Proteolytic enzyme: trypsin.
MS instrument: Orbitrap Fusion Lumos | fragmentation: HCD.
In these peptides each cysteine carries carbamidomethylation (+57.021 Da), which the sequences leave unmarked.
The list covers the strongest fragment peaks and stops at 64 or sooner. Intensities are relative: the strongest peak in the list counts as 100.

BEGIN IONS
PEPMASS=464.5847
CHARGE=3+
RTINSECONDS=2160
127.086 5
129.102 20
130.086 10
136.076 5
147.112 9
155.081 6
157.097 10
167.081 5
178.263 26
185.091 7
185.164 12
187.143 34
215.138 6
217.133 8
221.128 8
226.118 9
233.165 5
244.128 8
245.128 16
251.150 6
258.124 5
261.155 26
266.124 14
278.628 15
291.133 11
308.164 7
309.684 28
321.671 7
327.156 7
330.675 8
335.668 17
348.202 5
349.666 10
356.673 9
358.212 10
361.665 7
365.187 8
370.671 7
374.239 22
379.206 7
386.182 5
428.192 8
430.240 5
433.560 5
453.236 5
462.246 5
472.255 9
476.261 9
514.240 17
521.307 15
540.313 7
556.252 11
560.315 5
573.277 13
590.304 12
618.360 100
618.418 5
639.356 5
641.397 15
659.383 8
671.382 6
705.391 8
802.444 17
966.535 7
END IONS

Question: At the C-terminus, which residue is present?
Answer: Lysine, K.

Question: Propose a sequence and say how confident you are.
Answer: NPLHQPSPFLNK (almost certain)

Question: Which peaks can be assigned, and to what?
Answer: y5 at 618.360 | y5++ at 309.684 | y2 at 261.155 | y3 at 374.239 | y1-H2O at 129.102 | y7 at 802.444 | b6-NH3++ at 335.668 | PF internal at 245.128 | y4 at 521.307 | HQ internal at 266.124 | b5-NH3 at 573.277 | b5 at 590.304 | PS-CO internal at 157.097 | PFL internal at 358.212 | y1-NH3 at 130.086 | PLHQ internal at 476.261 | y1 at 147.112 | PFLN internal at 472.255 | QP internal at 226.118 | PF-CO internal at 217.133 | y6 at 705.391 | y2-NH3 at 244.128 | b3-NH3 at 308.164 | LHQ internal at 379.206 | PS internal at 185.091 | LH internal at 251.150 | b4 at 462.246 | y11++ at 639.356 | PS-H2O internal at 167.081 | PLH internal at 348.202

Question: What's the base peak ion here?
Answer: m/z 618.360 is due to y5, that is, the last 5 residues (PFLNK), charge 1+.

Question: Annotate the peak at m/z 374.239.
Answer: m/z 374.239: y3, the last 3 residues (LNK), charge 1+.

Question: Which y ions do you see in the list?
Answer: y1, y2, y3, y4, y5, y6, y7 and y11.

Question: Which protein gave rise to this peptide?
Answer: 3-hydroxyacyl-CoA dehydrogenase (HADH, A0A096NRE4, Papio anubis), residues 319 to 330.